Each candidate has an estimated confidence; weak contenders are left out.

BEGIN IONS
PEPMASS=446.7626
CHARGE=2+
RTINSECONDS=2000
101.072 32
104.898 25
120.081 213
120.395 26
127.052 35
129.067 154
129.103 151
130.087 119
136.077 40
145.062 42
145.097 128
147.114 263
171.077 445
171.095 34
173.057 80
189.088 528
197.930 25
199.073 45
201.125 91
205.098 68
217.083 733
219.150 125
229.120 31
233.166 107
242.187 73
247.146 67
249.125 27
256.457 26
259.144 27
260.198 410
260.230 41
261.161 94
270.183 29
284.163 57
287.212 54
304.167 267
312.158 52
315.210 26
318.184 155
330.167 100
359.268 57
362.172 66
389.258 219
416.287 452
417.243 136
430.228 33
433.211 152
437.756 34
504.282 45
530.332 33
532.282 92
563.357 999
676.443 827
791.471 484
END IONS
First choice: TDIFGVLK
Match confidence: high
Chemical formula: C42H69N9O12
Theoretical neutral mass: 891.5066 Da
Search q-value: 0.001
Precursor neutral mass: 891.511 Da
Residues the ladder does not order: none
Peak assignments:
ion	m/z
y1	147.114
y2	260.198
y3	359.268
y4	416.287
y5	563.357
y6	676.443
y7	791.471
b2	217.083
b3	330.167
y1-H2O	129.103
y1-NH3	130.087
y2-H2O	242.187
b2-H2O	199.073
b3-H2O	312.158
a2	189.088
precursor-H2O(2+)	437.756
internal DI-CO	201.125
internal FG	205.098
internal DI	229.120
internal IF-CO	233.166
internal IF	261.161
internal GVL	270.183
internal FGV	304.167
internal IFG	318.184
internal DIFG	433.211
immonium F	120.081

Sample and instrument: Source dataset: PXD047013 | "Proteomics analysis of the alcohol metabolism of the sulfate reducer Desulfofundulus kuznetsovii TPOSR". This sample is of Desulfofundulus sp. TPOSR origin. Recorded for this sample: strain: TPOSR (DSM 110707); genome: GCF_011393055.1; material: cells; treatment: lactate (20 mM) as electron donor; time: mid-exponential phase. The enzyme used for digestion was trypsin. Spectra were acquired by HCD fragmentation; the instrument was Orbitrap Exploris 480.